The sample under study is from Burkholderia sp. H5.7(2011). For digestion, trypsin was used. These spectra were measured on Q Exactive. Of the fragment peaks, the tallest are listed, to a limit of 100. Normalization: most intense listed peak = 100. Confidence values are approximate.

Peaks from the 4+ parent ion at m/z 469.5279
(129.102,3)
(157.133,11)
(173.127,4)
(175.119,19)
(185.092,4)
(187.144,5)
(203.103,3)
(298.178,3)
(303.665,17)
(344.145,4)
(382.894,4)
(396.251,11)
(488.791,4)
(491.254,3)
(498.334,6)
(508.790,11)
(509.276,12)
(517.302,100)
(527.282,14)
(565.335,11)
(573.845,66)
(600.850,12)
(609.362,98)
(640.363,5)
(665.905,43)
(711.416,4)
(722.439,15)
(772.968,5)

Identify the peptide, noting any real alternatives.
AGTTTLIALGANHRPILR
Assignment confidence: 99%

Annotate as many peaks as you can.
175.119 [y1+] | 498.334 [y4+] | 396.251 [y6++] | 488.791 [y8++] | 517.302 [y9++] | 573.845 [y10++] | 382.894 [y10+++] | 609.362 [y11++] | 665.905 [y12++] | 722.439 [y13++] | 772.968 [y14++] | 508.790 [y9-NH3++] | 565.335 [y10-NH3++] | 600.850 [y11-NH3++] | 527.282 [b6-H2O+] | 640.363 [b7-H2O+] | 185.092 [internal TT-H2O] | 203.103 [internal TT]

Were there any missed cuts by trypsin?
No missed sites.